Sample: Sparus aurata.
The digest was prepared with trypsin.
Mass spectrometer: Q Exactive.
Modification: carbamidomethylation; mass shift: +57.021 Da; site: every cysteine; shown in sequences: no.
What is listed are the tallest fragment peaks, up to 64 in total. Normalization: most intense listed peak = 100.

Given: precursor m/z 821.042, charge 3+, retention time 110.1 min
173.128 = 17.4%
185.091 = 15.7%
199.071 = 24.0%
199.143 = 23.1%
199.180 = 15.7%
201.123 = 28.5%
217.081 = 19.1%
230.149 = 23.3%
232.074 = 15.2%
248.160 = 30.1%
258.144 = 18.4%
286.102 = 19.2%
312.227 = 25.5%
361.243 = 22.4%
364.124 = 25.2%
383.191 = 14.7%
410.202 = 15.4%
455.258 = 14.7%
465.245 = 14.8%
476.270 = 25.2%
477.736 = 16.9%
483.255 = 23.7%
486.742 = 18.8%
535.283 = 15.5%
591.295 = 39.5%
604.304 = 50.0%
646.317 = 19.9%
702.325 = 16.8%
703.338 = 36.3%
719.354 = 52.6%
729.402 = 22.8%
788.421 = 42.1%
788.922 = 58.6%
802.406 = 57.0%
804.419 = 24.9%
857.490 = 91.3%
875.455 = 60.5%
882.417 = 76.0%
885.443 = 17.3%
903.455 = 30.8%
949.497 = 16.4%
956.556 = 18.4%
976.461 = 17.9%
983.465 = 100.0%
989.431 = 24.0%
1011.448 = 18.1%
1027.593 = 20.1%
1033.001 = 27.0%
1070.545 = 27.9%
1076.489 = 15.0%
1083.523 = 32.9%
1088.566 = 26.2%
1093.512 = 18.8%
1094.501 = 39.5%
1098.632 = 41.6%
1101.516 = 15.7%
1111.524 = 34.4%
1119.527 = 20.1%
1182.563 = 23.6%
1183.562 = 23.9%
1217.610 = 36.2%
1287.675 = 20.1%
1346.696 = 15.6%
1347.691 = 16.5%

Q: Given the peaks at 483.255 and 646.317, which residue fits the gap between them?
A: Difference 163.062, in line with tyrosine (Y) (residue mass 163.063).

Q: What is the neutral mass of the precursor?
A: In daltons, 2460.104, from (m/z − 1.00728) × 3.

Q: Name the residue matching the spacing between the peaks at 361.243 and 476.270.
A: Gap of 115.027 observed, consistent with residue mass 115.027 for aspartate (D).

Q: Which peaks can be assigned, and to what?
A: 173.128 internal-VT-CO | 185.091 b_2 | 199.071 internal-SE-H2O | 201.123 internal-VT | 217.081 internal-SE | 230.149 y_2-H2O | 232.074 internal-CA | 248.160 y_2 | 361.243 y_3 | 455.258 a_6 | 465.245 b_6-H2O | 476.270 y_4 | 483.255 b_6 | 591.295 y_5 | 646.317 b_7 | 702.325 y_6-NH3 | 703.338 b_8 | 719.354 y_6 | 802.406 b_9 | 875.455 a_10 | 882.417 y_7 | 885.443 b_10-H2O | 903.455 b_10 | 983.465 y_8 | 1093.512 y_9-H2O | 1094.501 y_9-NH3 | 1101.516 b_12-H2O | 1111.524 y_9 | 1119.527 b_12 | 1182.563 y_10 | 1183.562 y_10 iso1

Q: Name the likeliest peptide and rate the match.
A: SPGAGLYGVTSECAQTYQDDLTK (prob. 0.99)
Likely also present: SAVSTVAAVPGMGVGLVK (2+, m/z 821.96): 258.144 b_3 | 857.490 y_9 | 956.556 y_10 | 1027.593 y_11 | 1098.632 y_12